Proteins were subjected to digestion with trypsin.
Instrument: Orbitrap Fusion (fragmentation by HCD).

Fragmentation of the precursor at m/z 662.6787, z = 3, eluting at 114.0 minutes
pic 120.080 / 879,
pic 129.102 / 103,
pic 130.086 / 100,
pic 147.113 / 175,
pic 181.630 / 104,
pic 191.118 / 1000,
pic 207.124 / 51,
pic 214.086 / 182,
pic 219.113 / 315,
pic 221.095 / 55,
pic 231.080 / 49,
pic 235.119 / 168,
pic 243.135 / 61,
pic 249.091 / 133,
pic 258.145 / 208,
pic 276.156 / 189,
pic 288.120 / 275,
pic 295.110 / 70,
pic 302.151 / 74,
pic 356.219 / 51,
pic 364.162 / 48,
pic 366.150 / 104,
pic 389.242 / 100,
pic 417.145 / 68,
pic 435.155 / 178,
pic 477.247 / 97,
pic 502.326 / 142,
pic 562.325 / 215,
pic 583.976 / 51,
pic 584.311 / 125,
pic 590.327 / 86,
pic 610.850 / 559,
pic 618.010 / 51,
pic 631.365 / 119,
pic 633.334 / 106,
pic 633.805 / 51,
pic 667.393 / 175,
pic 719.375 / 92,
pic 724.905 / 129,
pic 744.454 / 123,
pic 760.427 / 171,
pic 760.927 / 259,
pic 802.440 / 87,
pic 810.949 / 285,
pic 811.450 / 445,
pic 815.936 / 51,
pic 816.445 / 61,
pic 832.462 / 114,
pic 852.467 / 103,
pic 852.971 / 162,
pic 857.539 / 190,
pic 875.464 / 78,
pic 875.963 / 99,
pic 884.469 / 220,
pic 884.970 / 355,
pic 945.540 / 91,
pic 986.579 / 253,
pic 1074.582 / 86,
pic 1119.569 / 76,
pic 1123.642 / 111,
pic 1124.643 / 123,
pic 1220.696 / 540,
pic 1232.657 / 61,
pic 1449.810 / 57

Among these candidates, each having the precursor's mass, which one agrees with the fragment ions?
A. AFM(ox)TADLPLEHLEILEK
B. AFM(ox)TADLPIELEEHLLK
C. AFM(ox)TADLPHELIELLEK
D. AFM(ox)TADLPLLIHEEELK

Final answer: C, AFM(ox)TADLPHELIELLEK. How many b and y ions does each candidate match? 17 for A, 12 for B, 19 for C and 13 for D.

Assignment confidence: high
Identified fragments: 120.080 [imm(F)] | 129.102 [y1-H2O] | 130.086 [y1-NH3] | 147.113 [y1] | 191.118 [a2] | 207.124 [int PH-CO] | 219.113 [b2] | 221.095 [int M(ox)T-CO] | 231.080 [int M(ox)T-H2O] | 235.119 [int PH] | 243.135 [int EL] | 249.091 [int M(ox)T] | 258.145 [y2-H2O] | 276.156 [y2] | 288.120 [int TAD] | 295.110 [int FM(ox)] | 302.151 [b3-CH4SO] | 356.219 [int ELI] | 364.162 [int PHE] | 366.150 [b3] | 389.242 [y3] | 435.155 [int M(ox)TAD] | 477.247 [int LPHE] | 502.326 [y4] | 562.325 [y9^2+] | 610.850 [y10^2+] | 631.365 [y5] | 667.393 [y11^2+] | 719.375 [int PHELIE] | 724.905 [y12^2+] | 744.454 [y6] | 760.427 [y13^2+] | 760.927 [y13^2+ 13C] | 802.440 [y14-NH3^2+] | 810.949 [y14^2+] | 811.450 [y14^2+ 13C] | 852.467 [y15-CH4SO^2+] | 852.971 [y15-CH4SO^2+ 13C] | 857.539 [y7] | 875.464 [y15-H2O^2+] | 875.963 [y15-NH3^2+] | 884.469 [y15^2+] | 884.970 [y15^2+ 13C] | 986.579 [y8] | 1123.642 [y9] | 1124.643 [y9 13C] | 1220.696 [y10]